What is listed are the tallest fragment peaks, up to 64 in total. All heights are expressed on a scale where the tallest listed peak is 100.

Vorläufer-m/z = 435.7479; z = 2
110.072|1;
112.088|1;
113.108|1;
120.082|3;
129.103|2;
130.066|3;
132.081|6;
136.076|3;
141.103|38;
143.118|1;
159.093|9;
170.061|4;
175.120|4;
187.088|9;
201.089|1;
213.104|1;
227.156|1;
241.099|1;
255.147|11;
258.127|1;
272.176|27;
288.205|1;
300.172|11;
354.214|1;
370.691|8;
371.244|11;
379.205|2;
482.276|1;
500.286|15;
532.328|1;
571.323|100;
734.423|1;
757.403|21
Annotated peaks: 175.120 y1 +R, 272.176 y2 +P, 371.244 y3 +V, 500.286 y4 +E, 571.323 y5 +A, 757.403 y6 +W, 379.205 y6²⁺, 300.172 b2 +LW, 255.147 y2-NH3, 354.214 y3-NH3, 482.276 y4-H2O, 370.691 y6-NH3²⁺, 201.089 AE internal, 258.127 WA internal, 112.088 R-NH3 immonium, 159.093 W immonium
ID: LWAEVPR
Confidence: secure, 99%
Mods: none | Monoisotopic mass: 869.4759 Da | Mass error: +6.1 ppm | Intensity explained: 74% | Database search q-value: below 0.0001 | Observed mass: 869.481 Da | Stretches of unproven order: none

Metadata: Peptides were produced with trypsin as the protease. How were the spectra acquired? On Orbitrap Exploris 480, using HCD.